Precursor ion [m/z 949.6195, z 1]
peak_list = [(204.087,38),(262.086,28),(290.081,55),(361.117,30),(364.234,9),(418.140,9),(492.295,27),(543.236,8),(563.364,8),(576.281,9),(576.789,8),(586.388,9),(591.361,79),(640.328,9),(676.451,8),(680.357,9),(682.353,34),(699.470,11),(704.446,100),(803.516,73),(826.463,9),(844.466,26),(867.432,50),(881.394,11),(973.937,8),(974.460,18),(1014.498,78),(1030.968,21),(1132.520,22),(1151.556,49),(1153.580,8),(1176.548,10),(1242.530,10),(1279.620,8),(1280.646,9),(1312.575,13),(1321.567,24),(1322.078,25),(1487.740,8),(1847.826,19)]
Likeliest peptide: LHLQVIVK
Assignment confidence: 99%
Modifications: none; Elemental formula: C45H80N12O10; Theoretical neutral mass: 948.6120 Da; Precursor error: +0.2 ppm; Protein: Vitellogenin (NEMVEDRAFT_v1g205229, A7S177); Location: 1370-1377; Species: Nematostella vectensis; Measured neutral mass: 948.612 Da; Residues whose order the peaks leave open: L1-H2
Identified fragments: 364.234 -> b3+ | 492.295 -> b4+ | 563.364 -> a5+ | 586.388 -> y5+ | 591.361 -> b5+ | 676.451 -> a6+ | 699.470 -> y6+ | 704.446 -> b6+ | 803.516 -> b7+

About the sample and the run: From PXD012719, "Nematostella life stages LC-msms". Taxonomy: Nematostella vectensis. Enzyme: trypsin. The data come from Q Exactive. Fragments with a clear isotope pattern were recalculated as singly charged ions.